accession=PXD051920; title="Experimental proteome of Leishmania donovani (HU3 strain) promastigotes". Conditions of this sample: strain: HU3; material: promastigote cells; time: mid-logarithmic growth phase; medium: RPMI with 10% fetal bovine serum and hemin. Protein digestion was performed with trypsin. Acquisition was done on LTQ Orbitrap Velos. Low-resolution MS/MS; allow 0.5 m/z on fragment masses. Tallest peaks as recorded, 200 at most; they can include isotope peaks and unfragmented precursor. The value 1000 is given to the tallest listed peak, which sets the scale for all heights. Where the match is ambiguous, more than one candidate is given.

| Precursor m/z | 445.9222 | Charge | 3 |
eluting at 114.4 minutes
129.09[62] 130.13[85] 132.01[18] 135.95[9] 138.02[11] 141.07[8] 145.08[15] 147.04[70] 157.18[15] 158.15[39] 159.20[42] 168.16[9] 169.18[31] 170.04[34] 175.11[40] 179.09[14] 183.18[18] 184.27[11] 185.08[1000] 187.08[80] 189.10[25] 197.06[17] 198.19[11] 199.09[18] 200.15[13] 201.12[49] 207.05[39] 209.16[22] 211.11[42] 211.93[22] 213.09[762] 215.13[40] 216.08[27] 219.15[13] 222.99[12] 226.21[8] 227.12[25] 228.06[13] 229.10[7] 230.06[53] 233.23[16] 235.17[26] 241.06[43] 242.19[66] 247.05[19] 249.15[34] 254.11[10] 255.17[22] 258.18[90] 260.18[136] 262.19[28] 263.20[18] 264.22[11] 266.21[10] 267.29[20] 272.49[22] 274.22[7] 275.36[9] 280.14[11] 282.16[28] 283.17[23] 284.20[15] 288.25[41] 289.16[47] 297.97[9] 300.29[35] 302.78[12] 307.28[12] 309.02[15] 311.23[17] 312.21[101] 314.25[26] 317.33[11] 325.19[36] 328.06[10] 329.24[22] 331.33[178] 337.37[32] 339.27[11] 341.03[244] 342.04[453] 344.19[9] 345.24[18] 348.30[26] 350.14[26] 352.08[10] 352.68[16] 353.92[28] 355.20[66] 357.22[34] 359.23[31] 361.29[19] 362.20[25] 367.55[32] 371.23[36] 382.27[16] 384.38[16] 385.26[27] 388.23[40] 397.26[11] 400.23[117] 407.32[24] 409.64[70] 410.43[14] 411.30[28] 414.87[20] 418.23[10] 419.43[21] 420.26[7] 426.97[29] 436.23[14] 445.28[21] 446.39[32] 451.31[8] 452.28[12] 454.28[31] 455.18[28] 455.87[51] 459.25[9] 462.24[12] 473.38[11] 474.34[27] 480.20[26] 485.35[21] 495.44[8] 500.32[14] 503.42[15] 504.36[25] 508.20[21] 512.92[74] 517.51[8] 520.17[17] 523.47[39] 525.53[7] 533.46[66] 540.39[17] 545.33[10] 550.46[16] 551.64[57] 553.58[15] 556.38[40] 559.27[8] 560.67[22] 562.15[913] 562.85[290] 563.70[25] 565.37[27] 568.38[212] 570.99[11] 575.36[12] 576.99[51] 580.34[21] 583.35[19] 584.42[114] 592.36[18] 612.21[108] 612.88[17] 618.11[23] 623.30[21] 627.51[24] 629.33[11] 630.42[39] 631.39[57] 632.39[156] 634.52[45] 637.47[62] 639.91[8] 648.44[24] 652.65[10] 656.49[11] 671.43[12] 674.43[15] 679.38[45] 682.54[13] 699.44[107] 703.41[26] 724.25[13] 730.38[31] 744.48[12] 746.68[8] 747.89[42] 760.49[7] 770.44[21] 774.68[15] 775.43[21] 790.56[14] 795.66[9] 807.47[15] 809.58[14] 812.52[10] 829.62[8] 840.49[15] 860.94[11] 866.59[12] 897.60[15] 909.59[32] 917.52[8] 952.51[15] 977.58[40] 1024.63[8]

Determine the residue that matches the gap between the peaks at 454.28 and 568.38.
They sit 114.10 apart, and that matches asparagine (N) (residue mass 114.04).

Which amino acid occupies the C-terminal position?
It is lysine (K).

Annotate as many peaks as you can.
130.13 y1-NH3, 147.04 y1, 185.08 a2, 213.09 b2, 312.21 b3, 342.04 y9^3 or y6-NH3^2, 355.20 y3, 454.28 y4, 562.15 y10^2, 568.38 y5, 612.21 y11^2, 637.47 b6, 699.44 y6, 909.59 y8

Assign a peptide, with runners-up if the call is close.
LVVDPLMNVAHK - 99%

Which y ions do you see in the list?
y1, y3, y4, y5, y6, y8, y10 and y11.

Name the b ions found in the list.
b2, b3 and b6.